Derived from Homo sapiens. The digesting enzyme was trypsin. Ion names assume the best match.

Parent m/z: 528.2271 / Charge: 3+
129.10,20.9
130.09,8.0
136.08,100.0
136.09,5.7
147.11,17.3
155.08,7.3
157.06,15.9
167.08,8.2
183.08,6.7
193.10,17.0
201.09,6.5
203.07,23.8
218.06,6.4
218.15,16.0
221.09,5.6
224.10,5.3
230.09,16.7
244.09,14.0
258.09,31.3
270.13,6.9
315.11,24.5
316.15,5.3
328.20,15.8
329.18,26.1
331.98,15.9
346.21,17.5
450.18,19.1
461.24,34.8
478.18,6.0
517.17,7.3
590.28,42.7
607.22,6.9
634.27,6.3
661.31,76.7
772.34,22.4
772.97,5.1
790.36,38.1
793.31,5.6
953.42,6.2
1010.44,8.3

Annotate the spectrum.
147.11 -> y1 | 218.15 -> y2 | 346.21 -> y3 | 461.24 -> y4 | 590.28 -> y5 | 661.31 -> y6 | 790.36 -> y7 | 953.42 -> y8 | 1010.44 -> y9 | 634.27 -> y11(2+) | 203.07 -> b2 | 316.15 -> b3 | 793.31 -> b7 | 129.10 -> y1-18 | 130.09 -> y1-17 | 328.20 -> y3-18 | 329.18 -> y3-17 | 772.34 -> y7-18 | 183.08 -> internal EA-18 | 193.10 -> internal GY-28 | 201.09 -> internal EA | 218.06 -> internal C[+57.0215]G | 221.09 -> internal GY | 230.09 -> internal PC[+57.0215]-28 | 244.09 -> internal DQ | 258.09 -> internal PC[+57.0215] | 315.11 -> internal PC[+57.0215]G | 478.18 -> internal PC[+57.0215]GY | 607.22 -> internal PC[+57.0215]GYE | 136.08 -> immonium Y

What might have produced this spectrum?
- SDLPC[+57.0215]GYEAEDQAK, confident

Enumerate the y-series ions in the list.
y1, y2, y3, y4, y5, y6, y7, y8, y9 and y11.

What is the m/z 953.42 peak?
mz=953.42; ion=y8; description=the last 8 residues (YEAEDQAK), charge 1+

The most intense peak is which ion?
m/z 136.08 = immonium Y; the immonium ion of tyrosine.

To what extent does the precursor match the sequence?
Calculated m/z: 528.2278; error: -1.4 ppm.